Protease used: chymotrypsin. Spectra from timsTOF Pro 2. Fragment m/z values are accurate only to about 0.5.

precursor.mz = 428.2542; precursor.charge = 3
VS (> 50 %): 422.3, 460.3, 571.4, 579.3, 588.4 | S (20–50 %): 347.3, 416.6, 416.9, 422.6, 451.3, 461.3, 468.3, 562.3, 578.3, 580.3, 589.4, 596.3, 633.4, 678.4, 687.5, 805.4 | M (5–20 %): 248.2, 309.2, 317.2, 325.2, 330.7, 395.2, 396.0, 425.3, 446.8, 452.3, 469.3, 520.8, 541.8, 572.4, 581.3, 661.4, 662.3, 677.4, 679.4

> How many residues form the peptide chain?
Number of residues: 12.

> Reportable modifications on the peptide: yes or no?
Modifications to report: none.

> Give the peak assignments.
{"y5-NH3": 571.4, "y5": 588.4, "y4": 460.3, "parent-H2O³⁺": 422.3, "y11²⁺ or b6-H2O": 578.3, "b5": 468.3, "b5-NH3": 451.3, "y3": 347.3, "b6": 596.3, "y5 13C": 589.4, "y6": 687.5, "b8-H2O": 805.4, "b7-H2O": 677.4, "b5 13C": 469.3, "y5-NH3 13C": 572.4, "y2": 248.2}

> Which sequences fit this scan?
QPKGGQVQIVTK
Estimated confidence: 0.99
Alternatives: nothing close

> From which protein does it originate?
Microtubule-associated protein 2 (MAP2, P11137), residues 1686 to 1697.

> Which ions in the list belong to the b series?
b5 and b6.